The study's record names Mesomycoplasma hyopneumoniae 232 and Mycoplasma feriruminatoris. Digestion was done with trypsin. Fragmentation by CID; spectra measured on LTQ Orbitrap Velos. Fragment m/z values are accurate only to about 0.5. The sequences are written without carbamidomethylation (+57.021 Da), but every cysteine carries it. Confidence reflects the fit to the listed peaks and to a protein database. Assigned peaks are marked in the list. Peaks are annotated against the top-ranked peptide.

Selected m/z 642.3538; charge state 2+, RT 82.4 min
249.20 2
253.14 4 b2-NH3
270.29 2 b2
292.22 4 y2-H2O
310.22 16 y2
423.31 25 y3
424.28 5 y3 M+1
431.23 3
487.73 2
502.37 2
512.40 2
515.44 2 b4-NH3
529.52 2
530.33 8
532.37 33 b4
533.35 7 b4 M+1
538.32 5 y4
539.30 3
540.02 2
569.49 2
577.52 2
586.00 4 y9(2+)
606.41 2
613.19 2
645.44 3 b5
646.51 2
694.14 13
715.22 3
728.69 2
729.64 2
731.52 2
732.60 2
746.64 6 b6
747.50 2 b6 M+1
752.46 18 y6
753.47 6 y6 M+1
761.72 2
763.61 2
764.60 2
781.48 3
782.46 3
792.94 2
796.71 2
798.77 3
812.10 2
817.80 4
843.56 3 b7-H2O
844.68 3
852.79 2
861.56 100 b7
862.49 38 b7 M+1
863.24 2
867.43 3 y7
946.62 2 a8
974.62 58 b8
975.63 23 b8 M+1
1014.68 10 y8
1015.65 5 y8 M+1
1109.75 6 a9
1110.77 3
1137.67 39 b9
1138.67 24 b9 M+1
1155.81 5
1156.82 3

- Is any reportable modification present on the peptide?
  None to report.

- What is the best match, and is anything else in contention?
  IRFDITDLYK
Assignment confidence: 0.99
Runners-up: none found

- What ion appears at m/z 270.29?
  m/z 270.29 is due to b2, that is, the first 2 residues (IR), charge 1+.

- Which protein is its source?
  DUF1410 domain-containing protein (mhp446, Q600K9, Mesomycoplasma hyopneumoniae), residues 899 to 908.